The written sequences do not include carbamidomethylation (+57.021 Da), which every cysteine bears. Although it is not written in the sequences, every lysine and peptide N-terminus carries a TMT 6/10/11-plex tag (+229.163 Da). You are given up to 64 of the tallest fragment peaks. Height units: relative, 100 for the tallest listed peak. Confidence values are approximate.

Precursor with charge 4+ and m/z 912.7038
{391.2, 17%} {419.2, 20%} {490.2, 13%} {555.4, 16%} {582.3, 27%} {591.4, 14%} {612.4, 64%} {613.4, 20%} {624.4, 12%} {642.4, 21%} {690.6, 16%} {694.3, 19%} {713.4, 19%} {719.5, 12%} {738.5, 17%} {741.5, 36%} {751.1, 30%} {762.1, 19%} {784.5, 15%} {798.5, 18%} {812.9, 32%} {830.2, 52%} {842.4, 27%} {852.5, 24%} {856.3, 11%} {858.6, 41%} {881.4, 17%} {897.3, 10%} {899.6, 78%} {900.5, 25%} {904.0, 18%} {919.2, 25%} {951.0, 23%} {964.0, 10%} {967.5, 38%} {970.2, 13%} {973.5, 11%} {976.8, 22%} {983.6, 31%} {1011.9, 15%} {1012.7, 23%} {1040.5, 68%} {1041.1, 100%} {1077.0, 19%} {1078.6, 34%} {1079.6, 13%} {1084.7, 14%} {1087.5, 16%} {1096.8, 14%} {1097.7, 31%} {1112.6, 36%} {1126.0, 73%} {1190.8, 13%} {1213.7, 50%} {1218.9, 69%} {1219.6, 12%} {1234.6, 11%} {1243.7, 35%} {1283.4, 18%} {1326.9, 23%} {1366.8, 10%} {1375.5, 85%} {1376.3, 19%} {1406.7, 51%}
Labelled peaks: 784.5 (y6+), 762.1 (y10++), 919.2 (y13++ +GQE), 976.8 (y14++ +D), 1011.9 (y15++ +A), 1040.5 (y16++ +G), 694.3 (y16+++), 1126.0 (y18++ +GL), 751.1 (y18+++), 1218.9 (y20++ +GE), 812.9 (y20+++), 1283.4 (y21++ +E), 1326.9 (y22++ +S), 951.0 (y24+++ +TP), 970.2 (y25+++ +G), 555.4 (b3+ +EPV), 642.4 (b4+ +S), 741.5 (b5+ +V), 798.5 (b6+ +G), 624.4 (b4-H2O+), 881.4 (y7-H2O+ or b7-H2O+), 899.6 (y7+ or b7+), 1375.5 (y23++ or b23++)
Putative peptide: EPVSVGTPSEGEGLGADGQEHKEDTFDVFR, high, 99%
Formula: C152[13C]8H245N39[15N]2O56 | Calculated mass: 3646.7793 Da | Mass error: +1.9 ppm | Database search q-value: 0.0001 | From protein: SURP and G-patch domain-containing protein 2 (SUGP2, Q8IX01) | Protein positions: 1039-1068 | Order not shown by the fragments: E1-V3, T7-P8, G11-E12, G13-L14, G18-E20, H21-D24, T25-R30

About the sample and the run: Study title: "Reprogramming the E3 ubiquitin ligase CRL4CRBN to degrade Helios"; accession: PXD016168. The sample is from Homo sapiens. Sample details: run type: fraction series; strain: Jurkat; material: cells; health: T-cell acute lymphoblastic leukemia cell line; time: 4 hours; tmt channels: vehicle (DMSO) x3, ALV1 1 µM, ALV2 1 µM; fraction: 10. Proteolytic enzyme: trypsin. Mass spectrometer: Orbitrap Fusion Lumos. Fragmentation method: CID. Fragments were measured at unit resolution, so match them within 0.5 m/z.